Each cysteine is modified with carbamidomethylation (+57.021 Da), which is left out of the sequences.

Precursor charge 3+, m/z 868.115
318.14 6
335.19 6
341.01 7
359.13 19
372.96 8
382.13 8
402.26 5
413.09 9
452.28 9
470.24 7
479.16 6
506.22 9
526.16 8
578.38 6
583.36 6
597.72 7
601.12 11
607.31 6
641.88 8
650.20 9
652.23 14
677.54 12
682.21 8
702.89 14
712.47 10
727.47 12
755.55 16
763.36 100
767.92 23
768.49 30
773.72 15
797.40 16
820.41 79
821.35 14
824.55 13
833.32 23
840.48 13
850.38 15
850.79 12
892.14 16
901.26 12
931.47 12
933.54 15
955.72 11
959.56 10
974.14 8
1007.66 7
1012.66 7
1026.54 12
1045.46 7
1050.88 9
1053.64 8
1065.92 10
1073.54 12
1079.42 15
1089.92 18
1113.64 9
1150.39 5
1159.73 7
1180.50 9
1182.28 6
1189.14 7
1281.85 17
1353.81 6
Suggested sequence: LLSVGSSWLEGAVLEQIGPCFPSR (confidence 90%)
Mods: only the fixed ones | Formula: C117H184N30O35S | Monoisotopic mass: 2601.3261 Da | Bond coverage: 8 of 23 | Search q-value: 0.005 | Neutral mass: 2601.323 Da
Explained peaks:
ion	m/z
y6	763.36
y7	820.41
y3	359.13
b17++	892.14
y8	933.54
y7 M+1	821.35
b12++	601.12
b5-H2O	452.28
y4	506.22
b4	413.09
b21-H2O++	1113.64
y6++	382.13
b5	470.24

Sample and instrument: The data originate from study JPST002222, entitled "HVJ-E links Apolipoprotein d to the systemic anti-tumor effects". Species of origin: Mus musculus. Experimental condition: strain: B16F10; material: cells; genotype: Tet-inducible GFP-Apod. The protease here was trypsin. Data were collected on LTQ Orbitrap Elite. Fragment m/z values are accurate only to about 0.5.